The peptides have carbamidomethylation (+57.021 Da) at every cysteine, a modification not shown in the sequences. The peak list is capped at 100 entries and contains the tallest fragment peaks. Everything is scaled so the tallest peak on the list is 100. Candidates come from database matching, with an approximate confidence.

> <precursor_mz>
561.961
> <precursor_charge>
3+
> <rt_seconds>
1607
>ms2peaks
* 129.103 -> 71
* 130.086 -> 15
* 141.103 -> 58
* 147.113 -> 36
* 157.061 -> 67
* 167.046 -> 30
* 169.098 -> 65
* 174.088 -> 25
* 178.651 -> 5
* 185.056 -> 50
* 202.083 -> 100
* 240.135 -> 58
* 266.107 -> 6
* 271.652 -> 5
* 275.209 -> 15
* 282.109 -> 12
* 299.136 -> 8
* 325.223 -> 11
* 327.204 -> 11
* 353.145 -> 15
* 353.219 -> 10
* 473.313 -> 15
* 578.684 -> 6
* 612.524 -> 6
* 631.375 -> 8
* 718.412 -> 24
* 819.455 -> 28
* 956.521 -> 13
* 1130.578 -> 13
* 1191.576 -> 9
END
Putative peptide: SNPAALSSHTSASPTKK, probability 99%
Chemical formula: C70H118N22O26 | Monoisotopic mass: 1682.8588 Da | Share of listed intensity explained: 82% | Backbone bonds with an ion: 10 of 16 | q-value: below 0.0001 | Protein: Uncharacterized protein (LtaPh_2813600, A0A640KLB6) | Location: 270-286 | Neutral mass: 1682.861 Da
Peak assignments:
202.083,b2
129.103,y1-H2O
169.098,int. PA
240.135,int. PAA
141.103,int. PA-CO
185.056,b2-NH3
147.113,y1
819.455,y8
174.088,a2
718.412,y7
130.086,y1-NH3
473.313,y4
353.145,b4-NH3
275.209,y2
956.521,y9
1130.578,y11
282.109,b3-NH3
327.204,int. PTK
353.219,int. PAAL
299.136,b3
631.375,y6

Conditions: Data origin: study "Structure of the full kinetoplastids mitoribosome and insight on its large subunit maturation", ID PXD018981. The study's record names Leishmania tarentolae and Trypanosoma cruzi cruzi. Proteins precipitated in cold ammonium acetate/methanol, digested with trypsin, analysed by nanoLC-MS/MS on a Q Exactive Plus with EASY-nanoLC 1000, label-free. The protease used was trypsin. Ion dissociation was performed by HCD.